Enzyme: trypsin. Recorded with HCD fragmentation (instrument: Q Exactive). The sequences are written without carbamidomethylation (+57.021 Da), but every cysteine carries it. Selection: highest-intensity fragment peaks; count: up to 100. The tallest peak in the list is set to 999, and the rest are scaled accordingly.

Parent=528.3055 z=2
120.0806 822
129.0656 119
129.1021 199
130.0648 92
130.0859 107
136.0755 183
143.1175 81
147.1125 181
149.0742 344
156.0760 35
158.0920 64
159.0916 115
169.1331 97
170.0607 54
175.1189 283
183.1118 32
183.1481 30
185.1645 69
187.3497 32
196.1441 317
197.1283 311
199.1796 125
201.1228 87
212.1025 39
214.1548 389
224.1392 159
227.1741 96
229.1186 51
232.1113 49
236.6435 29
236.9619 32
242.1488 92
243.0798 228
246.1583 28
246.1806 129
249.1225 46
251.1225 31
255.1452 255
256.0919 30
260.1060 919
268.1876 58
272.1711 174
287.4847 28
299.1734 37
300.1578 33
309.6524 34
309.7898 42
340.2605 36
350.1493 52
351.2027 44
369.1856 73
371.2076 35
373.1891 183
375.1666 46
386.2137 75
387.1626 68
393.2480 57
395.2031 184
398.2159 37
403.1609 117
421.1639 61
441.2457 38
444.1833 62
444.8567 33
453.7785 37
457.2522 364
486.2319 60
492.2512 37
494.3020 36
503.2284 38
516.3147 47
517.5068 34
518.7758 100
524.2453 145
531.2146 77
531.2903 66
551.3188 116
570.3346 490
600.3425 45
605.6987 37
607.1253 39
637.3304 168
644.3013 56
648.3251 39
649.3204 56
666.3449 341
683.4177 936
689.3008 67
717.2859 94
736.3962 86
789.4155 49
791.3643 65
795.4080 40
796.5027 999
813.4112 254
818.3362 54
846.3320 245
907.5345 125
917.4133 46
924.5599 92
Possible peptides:
1. MQILLANPR (confident)
Mods: none
Bonds covered: 8 of 8
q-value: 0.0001
Measured neutral mass: 1054.596 Da
Residues whose order the peaks leave open: none
Explained peaks: 175.1189 (y1); 272.1711 (y2); 386.2137 (y3); 457.2522 (y4); 570.3346 (y5); 683.4177 (y6); 796.5027 (y7); 924.5599 (y8); 260.1060 (b2); 373.1891 (b3); 158.0920 (y1-NH3); 255.1452 (y2-NH3); 369.1856 (y3-NH3); 907.5345 (y8-NH3); 243.0798 (b2-NH3); 232.1113 (a2); 299.1734 (int. LAN); 340.2605 (int. ILL)